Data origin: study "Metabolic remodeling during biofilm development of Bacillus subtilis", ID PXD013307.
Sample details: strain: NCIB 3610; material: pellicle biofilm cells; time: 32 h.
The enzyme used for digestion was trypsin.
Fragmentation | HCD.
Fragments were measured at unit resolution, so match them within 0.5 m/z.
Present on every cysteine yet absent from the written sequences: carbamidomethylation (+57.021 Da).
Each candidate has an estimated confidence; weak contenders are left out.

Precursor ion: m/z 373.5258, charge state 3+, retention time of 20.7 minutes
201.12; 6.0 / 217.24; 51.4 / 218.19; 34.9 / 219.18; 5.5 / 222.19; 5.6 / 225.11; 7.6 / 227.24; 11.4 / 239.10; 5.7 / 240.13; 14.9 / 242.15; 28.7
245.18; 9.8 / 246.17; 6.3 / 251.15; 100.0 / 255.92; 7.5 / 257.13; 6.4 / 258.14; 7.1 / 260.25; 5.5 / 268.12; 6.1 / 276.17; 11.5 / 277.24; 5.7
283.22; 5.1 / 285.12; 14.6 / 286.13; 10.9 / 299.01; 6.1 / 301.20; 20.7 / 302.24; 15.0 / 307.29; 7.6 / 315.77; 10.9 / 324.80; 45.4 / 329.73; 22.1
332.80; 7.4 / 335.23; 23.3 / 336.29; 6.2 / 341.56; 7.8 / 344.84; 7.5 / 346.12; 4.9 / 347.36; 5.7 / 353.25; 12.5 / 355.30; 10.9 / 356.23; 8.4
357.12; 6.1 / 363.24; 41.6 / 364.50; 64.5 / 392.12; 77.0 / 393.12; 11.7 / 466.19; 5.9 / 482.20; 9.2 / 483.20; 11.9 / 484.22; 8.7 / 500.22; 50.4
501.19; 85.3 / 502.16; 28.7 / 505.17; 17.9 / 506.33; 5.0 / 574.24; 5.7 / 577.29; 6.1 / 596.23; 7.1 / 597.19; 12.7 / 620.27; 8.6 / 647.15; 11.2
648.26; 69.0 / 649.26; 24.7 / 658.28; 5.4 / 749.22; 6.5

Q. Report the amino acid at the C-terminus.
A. That is arginine (R).

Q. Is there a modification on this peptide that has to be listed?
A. No, nothing to report.

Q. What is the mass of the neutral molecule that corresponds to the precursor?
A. Neutral mass: 1117.556 Da; formula: (m/z − 1.00728) × 3.

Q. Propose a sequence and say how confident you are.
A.
1. QKLEDLGCR - almost certain

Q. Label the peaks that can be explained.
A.
392.12,y3
364.50,b6^2
335.23,y2
505.17,y4
240.13,b2-NH3
353.25,b3-NH3
393.12,y3+i
355.30,b6-H2O^2
620.27,y5
749.22,y6
239.10,b2-H2O
506.33,y4+i

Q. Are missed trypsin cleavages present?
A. Missed after K2; count 1.

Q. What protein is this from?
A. Amidohydrolase AmhX (amhX, P54983), residues 38 to 46.